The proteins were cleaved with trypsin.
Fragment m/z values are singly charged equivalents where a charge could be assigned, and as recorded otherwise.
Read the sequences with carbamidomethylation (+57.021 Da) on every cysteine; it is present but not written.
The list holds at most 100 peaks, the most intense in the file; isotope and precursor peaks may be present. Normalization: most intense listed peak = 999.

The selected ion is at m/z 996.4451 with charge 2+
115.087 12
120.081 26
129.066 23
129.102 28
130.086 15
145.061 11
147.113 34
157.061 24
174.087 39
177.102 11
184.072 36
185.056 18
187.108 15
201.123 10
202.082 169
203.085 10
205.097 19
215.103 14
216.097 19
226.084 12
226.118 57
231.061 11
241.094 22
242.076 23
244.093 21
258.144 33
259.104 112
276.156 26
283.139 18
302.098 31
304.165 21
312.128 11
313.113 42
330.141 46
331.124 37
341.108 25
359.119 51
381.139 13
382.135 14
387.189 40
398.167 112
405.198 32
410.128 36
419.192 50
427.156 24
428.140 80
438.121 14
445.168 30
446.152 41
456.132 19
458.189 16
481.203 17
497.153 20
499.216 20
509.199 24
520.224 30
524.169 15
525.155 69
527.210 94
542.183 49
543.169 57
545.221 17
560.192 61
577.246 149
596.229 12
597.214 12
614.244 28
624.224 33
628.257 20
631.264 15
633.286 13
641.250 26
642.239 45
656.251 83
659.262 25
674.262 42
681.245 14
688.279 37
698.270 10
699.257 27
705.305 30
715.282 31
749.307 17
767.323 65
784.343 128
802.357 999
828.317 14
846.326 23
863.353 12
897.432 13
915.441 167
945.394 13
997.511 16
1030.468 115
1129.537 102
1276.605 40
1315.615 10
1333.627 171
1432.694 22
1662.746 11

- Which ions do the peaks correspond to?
  - F immonium, 120.08
- int(GA), 129.07
- y1-H2O, 129.10
- y1-NH3, 130.09
- int(SG), 145.06
- y1, 147.11
- a2, 174.09
- int(GF-CO), 177.10
- b2-H2O, 184.07
- b2-NH3, 185.06
- int(DV-CO), 187.11
- b2, 202.08
- b2 isotope, 203.09
- int(GF), 205.10
- int(DV), 215.10
- int(SGA), 216.10
- int(PQ), 226.12
- int(DD), 231.06
- b3-H2O, 241.09
- b3-NH3, 242.08
- int(GAD), 244.09
- y2-H2O, 258.14
- b3, 259.10
- y2, 276.16
- int(PQG), 283.14
- int(ADD), 302.10
- int(VGF), 304.17
- b4-H2O, 312.13
- b4-NH3, 313.11
- b4, 330.14
- int(SGAD), 331.12
- int(GADD), 359.12
- y3-H2O, 387.19
- int(PQGD), 398.17
- y3, 405.20
- int(DVGF), 419.19
- b5-H2O, 427.16
- b5-NH3, 428.14
- b5, 445.17
- y4, 520.22
- int(PQGDE), 527.21
- b6-H2O, 542.18
- b6-NH3, 543.17
- b6, 560.19
- y5, 577.25
- a7, 631.26
- b7-H2O, 641.25
- b7-NH3, 642.24
- int(PQGDEE), 656.25
- b7, 659.26
- y6-NH3, 688.28
- b8-H2O, 698.27
- b8-NH3, 699.26
- y6, 705.31
- y7-H2O, 784.34
- y7, 802.36
- b9-NH3, 846.33
- b9, 863.35
- y8-H2O, 897.43
- y8, 915.44
- b10-NH3, 945.39
- y9, 1030.47
- y10, 1129.54
- y11, 1276.61
- y12-H2O, 1315.62
- y12, 1333.63
- y13, 1432.69
- y15, 1662.75

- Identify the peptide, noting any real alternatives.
  NSGADDVGFVDIPQGDEEK
Certainty: 0.99

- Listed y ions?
  y1, y2, y3, y4, y5, y6, y7, y8, y9, y10, y11, y12, y13 and y15.

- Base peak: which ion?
  m/z 802.357, ion y7, the last 7 residues (PQGDEEK), charge 1+.

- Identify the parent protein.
  Procathepsin L (LOC118276442, A0A2H1VVV9, Spodoptera frugiperda), residues 230 to 248; the same sequence is also encoded elsewhere (other genes: 1).